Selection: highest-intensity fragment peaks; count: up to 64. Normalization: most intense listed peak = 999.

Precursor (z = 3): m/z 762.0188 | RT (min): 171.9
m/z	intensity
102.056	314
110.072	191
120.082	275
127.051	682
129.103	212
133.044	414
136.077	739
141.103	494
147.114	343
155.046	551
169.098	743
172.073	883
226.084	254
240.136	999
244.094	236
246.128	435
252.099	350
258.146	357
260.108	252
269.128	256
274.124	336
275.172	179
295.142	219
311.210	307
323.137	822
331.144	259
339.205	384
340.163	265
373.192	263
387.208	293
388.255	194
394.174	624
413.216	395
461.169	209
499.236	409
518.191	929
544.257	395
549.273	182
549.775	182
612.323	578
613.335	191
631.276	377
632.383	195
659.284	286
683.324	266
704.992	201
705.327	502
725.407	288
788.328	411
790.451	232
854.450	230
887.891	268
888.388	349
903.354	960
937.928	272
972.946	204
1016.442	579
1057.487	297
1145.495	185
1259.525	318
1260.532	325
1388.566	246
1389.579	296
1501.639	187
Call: GNPAAVC[+57.0215]LLENELDEDMHQ[+0.9840]K, secure, 99%
Modifications: carbamidomethylation on C7 and deamidation on Q19; Formula: C94H150N26O36S2; Bond coverage: 15 of 19; Protein's organism: Homo sapiens; Measured neutral mass: 2283.035 Da; Order not fixed by the main ion series: G1-N2, A5-V6, C7-L8, H18-Q19
Peak assignments: 102.06 [immonium E] | 110.07 [immonium H] | 129.10 [y1-H2O] | 133.04 [immonium C(cam)] | 147.11 [y1] | 155.05 [b2-NH3] | 172.07 [b2] | 240.14 [int(PAA)] | 252.10 [b3-NH3] | 258.15 [y2-H2O] | 269.13 [b3] | 323.14 [b4-NH3] | 331.14 [int(AVC[+57.0215])] | 339.21 [int(PAAV)] | 340.16 [b4] | 373.19 [int(VC[+57.0215]L)] | 387.21 [int(C[+57.0215]LL)] | 394.17 [b5-NH3] | 413.22 [y3] | 499.24 [int(PAAVC[+57.0215])] | 544.26 [y4] | 612.32 [int(PAAVC[+57.0215]L)] | 659.28 [y5] | 704.99 [y18+++] | 788.33 [y6] | 887.89 [y14++] | 888.39 [y14++ isotope] | 903.35 [y7] | 972.95 [y16++] | 1016.44 [y8] | 1145.50 [y9] | 1259.53 [y10] | 1260.53 [y10 isotope] | 1388.57 [y11] | 1389.58 [y11 isotope] | 1501.64 [y12]

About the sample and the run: Sample species: Homo sapiens. Sample conditions: method: Q Exactive, LC-MS/MS. Cleavage enzyme: trypsin. Dissociation method: HCD.